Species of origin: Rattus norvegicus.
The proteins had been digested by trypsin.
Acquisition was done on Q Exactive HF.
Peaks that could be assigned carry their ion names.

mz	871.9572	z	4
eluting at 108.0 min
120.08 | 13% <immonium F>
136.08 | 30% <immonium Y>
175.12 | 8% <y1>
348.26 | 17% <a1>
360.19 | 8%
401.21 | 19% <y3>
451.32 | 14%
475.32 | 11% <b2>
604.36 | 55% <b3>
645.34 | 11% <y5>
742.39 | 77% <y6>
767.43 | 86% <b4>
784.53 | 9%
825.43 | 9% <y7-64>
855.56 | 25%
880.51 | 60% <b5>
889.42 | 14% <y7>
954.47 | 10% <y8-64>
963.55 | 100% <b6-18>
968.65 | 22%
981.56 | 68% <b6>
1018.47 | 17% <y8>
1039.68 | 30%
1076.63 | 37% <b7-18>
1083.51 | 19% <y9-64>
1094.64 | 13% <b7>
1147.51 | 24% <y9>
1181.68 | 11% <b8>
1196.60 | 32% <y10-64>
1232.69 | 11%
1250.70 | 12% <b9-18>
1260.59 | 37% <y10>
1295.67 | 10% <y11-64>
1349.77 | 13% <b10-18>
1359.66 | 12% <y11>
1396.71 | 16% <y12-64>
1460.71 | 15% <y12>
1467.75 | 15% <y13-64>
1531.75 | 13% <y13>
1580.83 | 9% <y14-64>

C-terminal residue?
R, that is, arginine.

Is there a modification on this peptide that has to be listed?
Yes. Modification list: a TMTpro tag on the N-terminus and oxidation on M23.

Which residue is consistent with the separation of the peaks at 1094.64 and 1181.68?
Gap 87.04: serine (S), residue mass 87.03.

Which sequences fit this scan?
[+304.2071]-AVEYLTLSSVASTDVLATVLEEM[+15.9949]PPFPER
P(correct): 0.99

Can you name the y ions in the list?
y1, y3, y5, y6, y7, y8, y9, y10, y11, y12 and y13.

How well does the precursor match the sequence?
The expected m/z is 871.9578, making the error -0.6 ppm.

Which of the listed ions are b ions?
b2, b3, b4, b5, b6, b7 and b8.